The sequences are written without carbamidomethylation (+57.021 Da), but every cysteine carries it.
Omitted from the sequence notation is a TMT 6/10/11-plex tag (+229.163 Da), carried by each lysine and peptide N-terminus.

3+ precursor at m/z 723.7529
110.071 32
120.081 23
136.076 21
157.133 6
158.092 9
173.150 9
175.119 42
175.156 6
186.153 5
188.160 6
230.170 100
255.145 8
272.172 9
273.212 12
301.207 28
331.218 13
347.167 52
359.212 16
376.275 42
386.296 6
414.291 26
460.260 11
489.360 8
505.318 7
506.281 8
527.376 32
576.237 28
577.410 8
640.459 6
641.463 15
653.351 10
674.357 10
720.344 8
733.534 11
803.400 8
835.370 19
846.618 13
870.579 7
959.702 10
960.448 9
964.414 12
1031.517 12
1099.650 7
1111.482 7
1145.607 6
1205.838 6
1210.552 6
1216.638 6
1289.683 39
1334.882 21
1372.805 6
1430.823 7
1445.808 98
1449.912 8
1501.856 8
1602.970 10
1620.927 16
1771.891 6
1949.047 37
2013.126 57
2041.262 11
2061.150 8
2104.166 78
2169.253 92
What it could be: {"TEMEN[Deamidated]EFVLIKK": "very high, 99%"}
Modified residues: deamidation on N5
Formula: C90[13C]12H168N17[15N]3O28S
Calculated monoisotopic mass: 2168.2371 Da
Error: -0.1 ppm
Bond coverage: 10 of 11
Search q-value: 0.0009
Organism: Homo sapiens
Precursor neutral mass: 2168.237 Da
Order not shown by the fragments: M3-E4
Peak assignments:
| m/z | ion |
|---|---|
| 120.08 | imm(F) |
| 230.17 | cleaved tag |
| 331.22 | b(1) |
| 376.28 | y(1) |
| 460.26 | b(2) |
| 720.34 | b(4) |
| 733.53 | y(2) |
| 835.37 | b(5) |
| 846.62 | y(3) |
| 959.70 | y(4) |
| 964.41 | b(6) |
| 1111.48 | b(7) |
| 1205.84 | y(6) |
| 1210.55 | b(8) |
| 1334.88 | y(7) |
| 1449.91 | y(8) |
| 2169.25 | parent |

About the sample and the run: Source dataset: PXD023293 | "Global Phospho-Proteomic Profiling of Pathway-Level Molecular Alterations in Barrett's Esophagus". The sample originates from Homo sapiens. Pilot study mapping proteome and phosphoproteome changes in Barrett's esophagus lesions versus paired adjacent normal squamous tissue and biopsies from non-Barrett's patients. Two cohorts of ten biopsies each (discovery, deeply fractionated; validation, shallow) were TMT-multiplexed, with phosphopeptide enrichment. Sample conditions: material: esophageal biopsy; multiplexed: Barrett's esophagus, paired adjacent normal and non-Barrett's control biopsies. Protease used: trypsin. Acquisition instrument: Q Exactive HF-X. Fragments with a clear isotope pattern were recalculated as singly charged ions.